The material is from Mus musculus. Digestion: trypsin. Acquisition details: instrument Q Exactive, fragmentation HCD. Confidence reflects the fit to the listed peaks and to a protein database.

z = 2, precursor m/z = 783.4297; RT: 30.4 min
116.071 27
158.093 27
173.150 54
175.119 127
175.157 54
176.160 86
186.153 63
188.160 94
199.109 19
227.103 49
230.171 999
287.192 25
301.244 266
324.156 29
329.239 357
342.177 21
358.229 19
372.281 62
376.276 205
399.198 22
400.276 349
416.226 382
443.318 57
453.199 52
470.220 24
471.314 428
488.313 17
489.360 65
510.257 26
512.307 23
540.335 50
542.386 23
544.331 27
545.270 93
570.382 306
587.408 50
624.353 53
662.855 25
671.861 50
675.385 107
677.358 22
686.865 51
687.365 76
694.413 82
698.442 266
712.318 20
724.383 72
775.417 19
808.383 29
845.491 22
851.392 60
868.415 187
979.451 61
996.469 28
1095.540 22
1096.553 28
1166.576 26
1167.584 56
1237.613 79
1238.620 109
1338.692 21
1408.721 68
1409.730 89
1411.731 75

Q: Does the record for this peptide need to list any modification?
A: Yes, as follows: a TMT 6/10/11-plex tag on the N-terminus.

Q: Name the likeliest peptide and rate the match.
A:
- [TMT6plex]-VAAVQPPEEGPSR - secure

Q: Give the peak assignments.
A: 175.12 y1 | 416.23 y4 | 545.27 y5 | 868.42 y8 | 996.47 y9 | 1095.54 y10 | 1166.58 y11 | 1237.61 y12 | 329.24 b1 | 400.28 b2 | 471.31 b3 | 570.38 b4 | 698.44 b5 | 158.09 y1-17 | 342.18 y3-17 | 399.20 y4-17 | 851.39 y8-17 | 979.45 y9-17 | 301.24 a1 | 372.28 a2 | 443.32 a3 | 542.39 a4 | 199.11 internal PE-28 | 227.10 internal PE | 324.16 internal PPE | 453.20 internal PPEE | 230.17 cleaved tag | 1096.55 y10+i | 1238.62 y12+i

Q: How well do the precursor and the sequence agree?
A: Compared with the calculated m/z (783.4279), the error amounts to +2.3 ppm.

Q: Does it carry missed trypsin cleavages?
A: No missed cleavages.

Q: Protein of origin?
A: Eukaryotic translation initiation factor 4B (Eif4b, Q8BGD9), residues 512 to 524.